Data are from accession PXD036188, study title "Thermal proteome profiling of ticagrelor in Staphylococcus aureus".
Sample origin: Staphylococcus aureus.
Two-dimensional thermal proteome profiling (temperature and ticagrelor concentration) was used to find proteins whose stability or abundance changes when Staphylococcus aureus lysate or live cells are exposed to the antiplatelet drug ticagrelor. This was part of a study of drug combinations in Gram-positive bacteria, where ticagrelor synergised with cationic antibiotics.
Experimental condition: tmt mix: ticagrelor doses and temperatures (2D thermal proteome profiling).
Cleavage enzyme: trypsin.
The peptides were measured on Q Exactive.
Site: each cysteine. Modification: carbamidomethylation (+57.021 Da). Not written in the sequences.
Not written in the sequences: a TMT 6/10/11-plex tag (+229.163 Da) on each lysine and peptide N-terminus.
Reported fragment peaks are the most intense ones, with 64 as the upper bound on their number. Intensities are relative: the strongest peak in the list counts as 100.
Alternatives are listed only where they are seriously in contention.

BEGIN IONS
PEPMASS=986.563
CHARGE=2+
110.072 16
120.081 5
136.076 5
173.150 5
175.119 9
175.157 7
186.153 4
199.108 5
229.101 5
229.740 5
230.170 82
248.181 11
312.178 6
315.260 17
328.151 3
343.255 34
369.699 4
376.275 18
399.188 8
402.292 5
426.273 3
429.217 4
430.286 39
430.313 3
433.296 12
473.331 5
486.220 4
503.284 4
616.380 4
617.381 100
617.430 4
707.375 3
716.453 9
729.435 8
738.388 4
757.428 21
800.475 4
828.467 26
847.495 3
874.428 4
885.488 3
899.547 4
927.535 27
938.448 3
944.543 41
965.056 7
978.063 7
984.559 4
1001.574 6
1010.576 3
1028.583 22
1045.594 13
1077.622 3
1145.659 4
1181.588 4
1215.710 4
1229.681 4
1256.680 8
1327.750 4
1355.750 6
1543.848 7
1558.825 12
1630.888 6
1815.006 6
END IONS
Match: ISPTEAVTPMVPSGK (99%)
Elemental formula: C82[13C]8H152N18[15N]2O26S
Calculated monoisotopic mass: 1971.1116 Da
Bonds covered: 11 of 14
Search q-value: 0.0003
Taxon: Staphylococcus aureus
Precursor neutral mass: 1971.111 Da
Residues whose order the peaks leave open: P3-E5, P12-S13
Explained peaks: {"internal-PT": 199.108, "internal-PM": 229.101, "tag ion": 230.170, "a1": 315.260, "internal-PTE": 328.151, "b1": 343.255, "y1": 376.275, "internal-PTEA": 399.188, "a2": 402.292, "internal-VTPM": 429.217, "b2": 430.286, "y2": 433.296, "y4": 617.381, "y5": 716.453, "a5": 729.435, "b5": 757.428, "a6": 800.475, "b6": 828.467, "y6": 847.495, "b7": 927.535, "y7": 944.543, "b8-H2O": 1010.576, "b8": 1028.583, "y8": 1045.594, "y10": 1215.710, "b10": 1256.680, "a11": 1327.750, "b11": 1355.750}